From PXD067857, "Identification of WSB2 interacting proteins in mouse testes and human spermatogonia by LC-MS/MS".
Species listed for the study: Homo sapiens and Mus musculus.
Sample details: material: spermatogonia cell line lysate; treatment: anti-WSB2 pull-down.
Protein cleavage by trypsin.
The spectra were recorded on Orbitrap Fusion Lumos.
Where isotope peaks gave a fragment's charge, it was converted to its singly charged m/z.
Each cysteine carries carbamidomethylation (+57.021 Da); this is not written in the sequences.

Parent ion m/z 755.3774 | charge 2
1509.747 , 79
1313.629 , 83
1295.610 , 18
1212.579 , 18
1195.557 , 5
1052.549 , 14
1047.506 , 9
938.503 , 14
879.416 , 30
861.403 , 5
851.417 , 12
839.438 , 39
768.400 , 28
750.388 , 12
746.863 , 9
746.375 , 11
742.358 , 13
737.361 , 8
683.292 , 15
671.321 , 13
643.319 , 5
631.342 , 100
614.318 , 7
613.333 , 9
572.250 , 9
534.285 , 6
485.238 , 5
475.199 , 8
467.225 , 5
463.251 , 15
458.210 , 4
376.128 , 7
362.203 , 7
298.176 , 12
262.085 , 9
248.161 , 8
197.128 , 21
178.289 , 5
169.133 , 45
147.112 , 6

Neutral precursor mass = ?
Using (m/z − 1.00728) × 2, the mass is 1508.740 Da.

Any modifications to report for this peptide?
No modification to report.

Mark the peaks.
147.112 [y1], 248.161 [y2], 362.203 [y3], 463.251 [y4], 534.285 [y5], 631.342 [y6], 768.400 [y7], 839.438 [y8], 938.503 [y9], 1052.549 [y10], 1212.579 [y11], 1313.629 [y12], 197.128 [b2], 298.176 [b3], 458.210 [b4], 572.250 [b5], 671.321 [b6], 742.358 [b7], 879.416 [b8], 1047.506 [b10], 613.333 [y6-H2O], 614.318 [y6-NH3], 750.388 [y7-H2O], 1195.557 [y11-NH3], 1295.610 [y12-H2O], 861.403 [b8-H2O], 169.133 [a2], 643.319 [a6], 851.417 [a8], 746.375 [parent-H2O++], 746.863 [parent-NH3++], 1509.747 [parent], 262.085 [internal TC], 376.128 [internal TCN], 475.199 [internal VTCN], 485.238 [internal PATNT]

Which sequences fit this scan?
1. PVTCNVAHPATNTK (prob. 99%)

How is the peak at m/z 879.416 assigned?
m/z 879.416 is due to b8, that is, the first 8 residues (PVTCNVAH), charge 1+.

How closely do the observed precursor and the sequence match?
The mass error is -0.2 ppm, as the calculated m/z is 755.3776.